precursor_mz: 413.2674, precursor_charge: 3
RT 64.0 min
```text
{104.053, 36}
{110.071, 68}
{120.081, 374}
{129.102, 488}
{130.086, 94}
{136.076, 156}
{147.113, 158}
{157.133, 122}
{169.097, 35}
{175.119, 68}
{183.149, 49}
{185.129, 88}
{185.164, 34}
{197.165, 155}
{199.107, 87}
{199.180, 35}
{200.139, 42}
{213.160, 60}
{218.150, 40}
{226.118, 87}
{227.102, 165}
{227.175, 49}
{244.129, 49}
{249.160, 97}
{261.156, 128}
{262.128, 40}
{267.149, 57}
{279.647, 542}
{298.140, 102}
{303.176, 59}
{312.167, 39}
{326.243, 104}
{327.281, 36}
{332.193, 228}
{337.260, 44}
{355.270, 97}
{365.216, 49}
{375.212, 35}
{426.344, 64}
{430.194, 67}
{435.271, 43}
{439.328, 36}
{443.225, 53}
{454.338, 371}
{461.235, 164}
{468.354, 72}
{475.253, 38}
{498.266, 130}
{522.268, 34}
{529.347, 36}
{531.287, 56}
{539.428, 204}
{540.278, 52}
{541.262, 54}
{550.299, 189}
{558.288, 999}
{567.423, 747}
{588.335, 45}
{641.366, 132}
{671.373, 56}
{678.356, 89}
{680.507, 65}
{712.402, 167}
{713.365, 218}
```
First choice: KLLVILPEANK (confidence 99%)
Modified residues: none
Calculated monoisotopic mass: 1236.7806 Da
Error: -0.2 ppm
Share of listed intensity explained: 64%
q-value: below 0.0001
Observed mass: 1236.780 Da
Order not shown by the fragments: K1-L3
Peak annotations: 147.113 (y1), 261.156 (y2), 332.193 (y3), 461.235 (y4), 558.288 (y5), 279.647 (y5++), 671.373 (y6), 355.270 (b3), 454.338 (b4), 567.423 (b5), 680.507 (b6), 129.102 (y1-H2O), 130.086 (y1-NH3), 244.129 (y2-NH3), 443.225 (y4-H2O), 540.278 (y5-H2O), 541.262 (y5-NH3), 337.260 (b3-H2O), 426.344 (a4), 539.428 (a5), 185.164 (internal LV-CO), 199.107 (internal PE-CO), 199.180 (internal LL-CO), 213.160 (internal LV), 227.102 (internal PE), 227.175 (internal LL), 298.140 (internal PEA), 326.243 (internal LLV), 439.328 (internal LLVI)

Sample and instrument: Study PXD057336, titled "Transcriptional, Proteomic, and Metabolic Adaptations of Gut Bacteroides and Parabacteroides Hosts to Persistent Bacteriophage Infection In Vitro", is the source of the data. Digestion enzyme: trypsin. Fragment spectra were generated by HCD and measured on Orbitrap Exploris 480.